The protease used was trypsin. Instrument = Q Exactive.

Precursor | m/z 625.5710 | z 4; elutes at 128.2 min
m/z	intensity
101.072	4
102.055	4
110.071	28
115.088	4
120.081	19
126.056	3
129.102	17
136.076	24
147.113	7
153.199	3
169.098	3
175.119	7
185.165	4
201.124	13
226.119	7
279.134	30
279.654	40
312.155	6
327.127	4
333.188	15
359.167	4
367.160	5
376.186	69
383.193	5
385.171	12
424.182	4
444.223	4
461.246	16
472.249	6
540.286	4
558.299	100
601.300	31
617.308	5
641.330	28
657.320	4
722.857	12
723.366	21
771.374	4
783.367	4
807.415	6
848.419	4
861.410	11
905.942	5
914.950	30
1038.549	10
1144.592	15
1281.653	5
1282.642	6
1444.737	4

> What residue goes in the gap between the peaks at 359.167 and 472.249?
With a residue mass of 113.084, leucine or isoleucine (L/I) matches the gap of 113.082.

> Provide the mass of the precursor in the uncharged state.
First m/z − 1.00728, then × 4: 2498.255 Da.

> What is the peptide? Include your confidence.
RSDLEPYLGLHYPATDIPQASR
Conf.: 0.99

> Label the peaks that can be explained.
y1 = 175.119 | y3 = 333.188 | y4 = 461.246 | y5 = 558.299 | y5 2+ = 279.654 | b3 = 359.167 | b4 = 472.249 | b5 = 601.300 | b7 = 861.410 | b10 = 1144.592 | b11 = 1281.653 | b11 2+ = 641.330 | b12 = 1444.737 | b12 2+ = 722.857 | b16 2+ = 914.950 | y4-NH3 = 444.223 | y5-H2O = 540.286 | b15-H2O 2+ = 848.419 | b16-H2O 2+ = 905.942 | internal PA = 169.098 | internal PQ = 226.119 | internal PATD = 385.171 | imm Q = 101.072 | imm E = 102.055 | imm H = 110.071 | imm Y = 136.076

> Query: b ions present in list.
b3, b4, b5, b7, b10, b11, b12 and b16.